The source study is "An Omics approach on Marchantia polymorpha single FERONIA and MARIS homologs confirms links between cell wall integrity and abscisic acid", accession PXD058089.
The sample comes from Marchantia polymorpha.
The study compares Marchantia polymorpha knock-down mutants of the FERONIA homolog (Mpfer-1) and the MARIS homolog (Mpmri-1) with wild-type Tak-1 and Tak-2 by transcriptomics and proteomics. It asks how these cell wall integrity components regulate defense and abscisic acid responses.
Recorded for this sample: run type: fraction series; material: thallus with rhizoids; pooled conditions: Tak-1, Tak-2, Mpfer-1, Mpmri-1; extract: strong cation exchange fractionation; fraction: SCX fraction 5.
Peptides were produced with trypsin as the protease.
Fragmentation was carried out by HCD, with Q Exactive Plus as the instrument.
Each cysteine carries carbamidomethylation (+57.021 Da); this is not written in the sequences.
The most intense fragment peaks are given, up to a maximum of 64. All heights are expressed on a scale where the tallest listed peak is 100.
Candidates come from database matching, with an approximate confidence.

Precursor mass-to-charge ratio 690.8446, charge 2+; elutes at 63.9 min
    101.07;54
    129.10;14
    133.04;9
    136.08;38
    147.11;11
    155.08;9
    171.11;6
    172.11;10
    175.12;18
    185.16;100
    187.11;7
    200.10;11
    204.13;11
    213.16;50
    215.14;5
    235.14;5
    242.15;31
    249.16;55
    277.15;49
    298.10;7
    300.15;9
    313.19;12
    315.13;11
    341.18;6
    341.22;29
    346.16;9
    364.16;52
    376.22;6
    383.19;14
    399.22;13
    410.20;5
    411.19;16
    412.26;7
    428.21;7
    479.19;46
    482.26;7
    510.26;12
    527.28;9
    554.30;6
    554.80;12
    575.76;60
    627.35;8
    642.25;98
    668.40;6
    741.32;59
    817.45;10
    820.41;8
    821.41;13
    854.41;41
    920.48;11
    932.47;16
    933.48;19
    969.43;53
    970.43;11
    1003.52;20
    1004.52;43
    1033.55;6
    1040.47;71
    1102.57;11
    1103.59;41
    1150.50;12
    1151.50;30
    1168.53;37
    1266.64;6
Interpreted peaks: 147.11 [y1 +K]; 204.13 [y2 +G]; 364.16 [y3 +C]; 479.19 [y4 +D]; 642.25 [y5 +Y]; 741.32 [y6 +V]; 854.41 [y7 +L]; 969.43 [y8 +D]; 1040.47 [y9 +A]; 1168.53 [y10 +Q]; 213.16 [b2 +VL]; 341.22 [b3 +Q]; 412.26 [b4 +A]; 527.28 [b5 +D]; 129.10 [y1-H2O]; 187.11 [y2-NH3]; 1151.50 [y10-NH3]; 575.76 [y10-H2O++]; 510.26 [b5-NH3]; 185.16 [a2]; 172.11 [int(QA-CO)]; 200.10 [int(QA)]; 242.15 [int(LQ)]; 300.15 [int(ADL)]; 313.19 [int(LQA)]; 315.13 [int(QAD)]; 376.22 [int(LVY)]; 399.22 [int(ADLV)]; 428.21 [int(LQAD)]; 101.07 [immonium Q]; 133.04 [immonium C(cam)]; 136.08 [immonium Y]
Assignment: VLQADLVYDCGK
Confidence: 0.99
PTMs: only the fixed ones
Calculated mass: 1379.6755 Da
Mass error: -0.6 ppm
Bond coverage: 10 of 11
Species: Marchantia polymorpha
Measured neutral mass: 1379.675 Da
Order not fixed by the main ion series: V1-L2